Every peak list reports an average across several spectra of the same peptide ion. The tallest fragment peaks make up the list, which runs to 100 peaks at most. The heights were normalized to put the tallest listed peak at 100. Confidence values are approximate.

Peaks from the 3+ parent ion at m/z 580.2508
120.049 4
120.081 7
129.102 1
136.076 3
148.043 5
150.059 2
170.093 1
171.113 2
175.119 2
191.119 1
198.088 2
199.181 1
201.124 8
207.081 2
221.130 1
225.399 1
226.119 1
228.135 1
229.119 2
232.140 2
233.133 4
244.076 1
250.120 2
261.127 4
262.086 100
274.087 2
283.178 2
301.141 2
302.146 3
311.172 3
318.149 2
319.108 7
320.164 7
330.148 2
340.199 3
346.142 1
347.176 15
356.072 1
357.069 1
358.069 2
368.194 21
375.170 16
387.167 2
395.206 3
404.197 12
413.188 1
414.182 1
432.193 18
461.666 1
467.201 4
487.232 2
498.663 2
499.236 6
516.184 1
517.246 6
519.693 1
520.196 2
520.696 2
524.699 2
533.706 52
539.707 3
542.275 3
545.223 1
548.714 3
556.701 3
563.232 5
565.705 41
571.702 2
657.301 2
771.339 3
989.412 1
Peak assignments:
a2: 201.12
imm. F: 120.08
y4: 542.28
y6: 771.34
y3: 395.21
imm. Y: 136.08
y5: 657.30
b2: 229.12
y2: 232.14
y1: 175.12
y8: 989.41
Best match: DLDTFASSMNDFYGR (90%)
Molecular formula: C75H107N19O27S; Monoisotopic mass: 1737.7305 Da; Intensity explained: 8%; Cleavages seen: 8 of 14; Protein: Putative lipoprotein AcfD homolog (yghJ, P0CK95); Position in protein: 1226-1240; Organism: Escherichia coli

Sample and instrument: The sample was prepared from Escherichia coli. Fragmented by HCD.